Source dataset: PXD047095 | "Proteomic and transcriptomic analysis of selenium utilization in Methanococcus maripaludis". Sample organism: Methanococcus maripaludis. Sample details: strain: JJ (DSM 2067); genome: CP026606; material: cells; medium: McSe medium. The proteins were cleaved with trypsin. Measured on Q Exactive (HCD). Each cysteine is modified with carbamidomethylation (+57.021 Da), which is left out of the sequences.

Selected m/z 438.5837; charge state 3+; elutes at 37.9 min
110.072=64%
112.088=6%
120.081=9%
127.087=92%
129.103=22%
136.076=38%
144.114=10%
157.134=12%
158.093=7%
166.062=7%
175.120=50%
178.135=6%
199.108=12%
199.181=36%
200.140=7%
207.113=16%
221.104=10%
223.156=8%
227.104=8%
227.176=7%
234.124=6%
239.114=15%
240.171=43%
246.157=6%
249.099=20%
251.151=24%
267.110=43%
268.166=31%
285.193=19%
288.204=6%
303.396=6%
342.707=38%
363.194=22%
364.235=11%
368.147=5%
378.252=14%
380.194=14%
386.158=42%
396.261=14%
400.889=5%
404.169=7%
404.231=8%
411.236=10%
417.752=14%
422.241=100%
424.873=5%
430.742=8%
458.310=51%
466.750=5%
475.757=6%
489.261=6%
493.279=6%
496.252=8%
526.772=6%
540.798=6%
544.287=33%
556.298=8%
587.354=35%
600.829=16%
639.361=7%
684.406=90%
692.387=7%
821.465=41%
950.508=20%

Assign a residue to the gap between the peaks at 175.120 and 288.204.
The gap comes to 113.084. The residue that fits is leucine or isoleucine (L/I), residue mass 113.084.

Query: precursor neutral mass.
1312.729 Da, found by subtracting 1.00728 from the m/z and multiplying the difference by 3.

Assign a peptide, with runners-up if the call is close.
{"ILHEHPEGLIR": "high, 99%"}

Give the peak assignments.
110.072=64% imm H
112.088=6% imm R-NH3
120.081=9% ?
127.087=92% ?
129.103=22% ?
136.076=38% ?
144.114=10% ?
157.134=12% ?
158.093=7% y1-NH3
166.062=7% ?
175.120=50% y1
178.135=6% ?
199.108=12% int(PE-CO)
199.181=36% a2
200.140=7% ?
207.113=16% ?
221.104=10% ?
223.156=8% int(LH-CO)
227.104=8% int(PE)
227.176=7% b2
234.124=6% ?
239.114=15% int(HE-CO)
240.171=43% ?
246.157=6% ?
249.099=20% int(HE-H2O)
251.151=24% int(LH)
267.110=43% int(HE)
268.166=31% ?
285.193=19% ?
288.204=6% y2
303.396=6% ?
342.707=38% y6++
363.194=22% y9+++
364.235=11% b3
368.147=5% ?
378.252=14% ?
380.194=14% int(LHE)
386.158=42% int(HEH-H2O)
396.261=14% ?
400.889=5% y10+++
404.169=7% int(HEH)
404.231=8% ?
411.236=10% y7++
417.752=14% ?
422.241=100% ?
424.873=5% ?
430.742=8% ?
458.310=51% y4
466.750=5% y8-H2O++
475.757=6% y8++
489.261=6% ?
493.279=6% b4
496.252=8% ?
526.772=6% ?
540.798=6% ?
544.287=33% y9++
556.298=8% ?
587.354=35% y5
600.829=16% y10++
639.361=7% ?
684.406=90% y6
692.387=7% ?
821.465=41% y7
950.508=20% y8